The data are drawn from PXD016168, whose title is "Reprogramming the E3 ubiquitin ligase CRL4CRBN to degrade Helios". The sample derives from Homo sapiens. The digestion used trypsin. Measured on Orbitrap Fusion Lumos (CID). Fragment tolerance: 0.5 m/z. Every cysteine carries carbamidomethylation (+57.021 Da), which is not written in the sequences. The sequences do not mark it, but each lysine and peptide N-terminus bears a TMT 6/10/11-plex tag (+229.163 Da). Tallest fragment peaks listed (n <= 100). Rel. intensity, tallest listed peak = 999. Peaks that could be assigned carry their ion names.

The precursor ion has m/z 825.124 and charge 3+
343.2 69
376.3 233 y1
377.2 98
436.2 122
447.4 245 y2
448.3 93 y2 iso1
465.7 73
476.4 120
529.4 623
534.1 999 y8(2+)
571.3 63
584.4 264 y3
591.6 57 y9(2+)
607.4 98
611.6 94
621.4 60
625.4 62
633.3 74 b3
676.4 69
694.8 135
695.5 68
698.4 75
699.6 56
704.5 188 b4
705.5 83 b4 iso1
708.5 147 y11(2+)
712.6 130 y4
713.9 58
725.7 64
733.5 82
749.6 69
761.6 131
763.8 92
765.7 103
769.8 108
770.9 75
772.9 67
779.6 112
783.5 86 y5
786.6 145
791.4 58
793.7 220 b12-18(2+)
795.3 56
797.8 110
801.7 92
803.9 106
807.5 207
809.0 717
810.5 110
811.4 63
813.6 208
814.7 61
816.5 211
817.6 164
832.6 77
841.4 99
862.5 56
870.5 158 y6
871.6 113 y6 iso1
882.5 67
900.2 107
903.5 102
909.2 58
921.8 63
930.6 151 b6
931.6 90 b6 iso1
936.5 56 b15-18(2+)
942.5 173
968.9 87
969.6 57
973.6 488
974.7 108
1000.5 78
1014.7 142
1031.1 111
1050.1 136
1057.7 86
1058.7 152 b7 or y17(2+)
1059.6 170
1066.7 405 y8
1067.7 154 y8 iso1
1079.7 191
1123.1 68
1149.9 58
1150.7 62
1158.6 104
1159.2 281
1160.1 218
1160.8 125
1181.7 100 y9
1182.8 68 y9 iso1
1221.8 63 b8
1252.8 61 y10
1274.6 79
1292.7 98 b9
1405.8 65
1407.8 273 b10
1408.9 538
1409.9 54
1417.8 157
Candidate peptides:
1) QFQALLQYADPVSAQHAK [very strong]
PTMs: only the fixed ones
Molecular formula: C107[13C]8H179N27[15N]2O31
Cleavages seen: 13 of 17
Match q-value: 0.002
Stretches of unproven order: Q1-Q3, P11-V12